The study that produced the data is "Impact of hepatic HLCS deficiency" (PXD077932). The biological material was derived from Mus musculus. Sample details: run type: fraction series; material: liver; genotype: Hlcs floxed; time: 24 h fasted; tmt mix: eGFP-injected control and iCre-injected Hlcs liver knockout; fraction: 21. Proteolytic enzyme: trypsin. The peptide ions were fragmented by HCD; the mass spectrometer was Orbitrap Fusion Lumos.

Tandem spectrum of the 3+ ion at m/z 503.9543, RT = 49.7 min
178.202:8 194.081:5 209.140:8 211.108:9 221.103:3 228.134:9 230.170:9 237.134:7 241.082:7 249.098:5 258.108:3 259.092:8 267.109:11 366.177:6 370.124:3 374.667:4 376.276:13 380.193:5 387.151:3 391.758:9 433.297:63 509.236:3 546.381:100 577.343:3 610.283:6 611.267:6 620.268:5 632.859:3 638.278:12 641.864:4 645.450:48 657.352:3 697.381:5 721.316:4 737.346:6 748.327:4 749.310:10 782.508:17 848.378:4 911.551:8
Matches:
#1 VQEEIEHVIGK(tmt) (99%)
PTMs: a TMT 6/10/11-plex tag on K11
Chemical formula: C64[13C]4H113N16[15N]O21
Monoisotopic mass: 1508.8401 Da
Precursor mass error: +0.6 ppm
Matched intensity: 82%
Backbone bonds with an ion: 8 of 10
Neutral mass: 1508.841 Da
Fragment assignments:
546.381	y3
433.297	y2
645.450	y4
782.508	y5
376.276	y1
267.109	EH internal
228.134	b2
230.170	tag ion
211.108	b2-NH3
391.758	y5 2+
911.551	y6
259.092	EE internal
209.140	HV-CO internal
237.134	HV internal
241.082	EE-H2O internal
366.177	EHV internal
249.098	EH-H2O internal
380.193	IEH internal
697.381	y10-NH3 2+
848.378	b7-NH3
641.864	y9 2+
509.236	EIEH internal
387.151	QEE internal
632.859	y9-H2O 2+
258.108	QE internal
577.343	y8 2+